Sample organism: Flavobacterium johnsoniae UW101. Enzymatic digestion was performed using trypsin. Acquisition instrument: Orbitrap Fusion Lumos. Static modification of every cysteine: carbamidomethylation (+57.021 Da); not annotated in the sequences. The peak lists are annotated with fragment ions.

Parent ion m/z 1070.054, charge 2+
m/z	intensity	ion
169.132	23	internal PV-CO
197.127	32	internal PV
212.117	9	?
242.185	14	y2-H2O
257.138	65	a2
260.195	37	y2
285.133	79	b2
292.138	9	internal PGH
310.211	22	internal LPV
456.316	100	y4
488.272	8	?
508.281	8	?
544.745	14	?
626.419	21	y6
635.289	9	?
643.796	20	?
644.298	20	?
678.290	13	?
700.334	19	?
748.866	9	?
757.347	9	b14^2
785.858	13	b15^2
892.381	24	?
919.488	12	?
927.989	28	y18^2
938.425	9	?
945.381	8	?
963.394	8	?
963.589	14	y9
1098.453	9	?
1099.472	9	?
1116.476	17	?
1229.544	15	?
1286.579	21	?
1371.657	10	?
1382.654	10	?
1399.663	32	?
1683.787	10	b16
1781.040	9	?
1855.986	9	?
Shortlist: {"HFPGHGNTNVDSHLGLPVLK": "very likely"}
Calculated mass: 2138.1021 Da | Matched intensity: 59% | Cleavages seen: 6 of 19 | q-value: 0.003 | From protein: beta-N-acetylhexosaminidase (Fjoh_2118, A5FI29) | Species: Flavobacterium johnsoniae